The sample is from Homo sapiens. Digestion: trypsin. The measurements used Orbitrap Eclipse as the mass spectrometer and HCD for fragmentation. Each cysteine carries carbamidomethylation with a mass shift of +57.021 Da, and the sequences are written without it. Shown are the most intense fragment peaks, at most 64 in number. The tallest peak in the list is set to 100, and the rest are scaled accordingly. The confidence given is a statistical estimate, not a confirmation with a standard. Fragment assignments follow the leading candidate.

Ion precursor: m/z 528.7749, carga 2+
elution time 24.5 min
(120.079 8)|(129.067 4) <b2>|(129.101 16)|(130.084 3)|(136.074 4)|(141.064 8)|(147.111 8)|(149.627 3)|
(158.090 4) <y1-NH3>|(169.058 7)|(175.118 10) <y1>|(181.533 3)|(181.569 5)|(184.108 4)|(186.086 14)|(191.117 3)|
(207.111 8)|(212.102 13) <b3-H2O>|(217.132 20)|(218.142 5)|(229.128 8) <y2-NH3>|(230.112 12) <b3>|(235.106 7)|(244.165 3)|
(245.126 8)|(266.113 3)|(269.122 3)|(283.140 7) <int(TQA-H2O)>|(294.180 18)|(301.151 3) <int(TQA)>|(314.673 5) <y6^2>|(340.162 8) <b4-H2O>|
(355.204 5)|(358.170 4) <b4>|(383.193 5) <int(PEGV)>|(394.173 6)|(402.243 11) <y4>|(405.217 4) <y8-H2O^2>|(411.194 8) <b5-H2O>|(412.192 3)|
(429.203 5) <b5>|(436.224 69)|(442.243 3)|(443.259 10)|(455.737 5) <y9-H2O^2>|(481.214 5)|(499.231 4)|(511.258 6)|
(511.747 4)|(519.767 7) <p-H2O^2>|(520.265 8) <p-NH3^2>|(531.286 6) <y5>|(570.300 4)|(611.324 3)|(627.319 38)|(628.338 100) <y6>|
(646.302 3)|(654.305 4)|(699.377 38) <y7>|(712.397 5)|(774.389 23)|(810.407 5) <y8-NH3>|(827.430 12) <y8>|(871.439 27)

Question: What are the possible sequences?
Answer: AGTQAPEGVAR, near certain

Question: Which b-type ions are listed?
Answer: b2, b3, b4 and b5.

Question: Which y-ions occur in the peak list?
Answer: y1, y4, y5, y6, y7 and y8.

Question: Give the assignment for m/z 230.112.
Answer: The signal at m/z 230.112 corresponds to b3, namely the first 3 residues (AGT), charge 1+.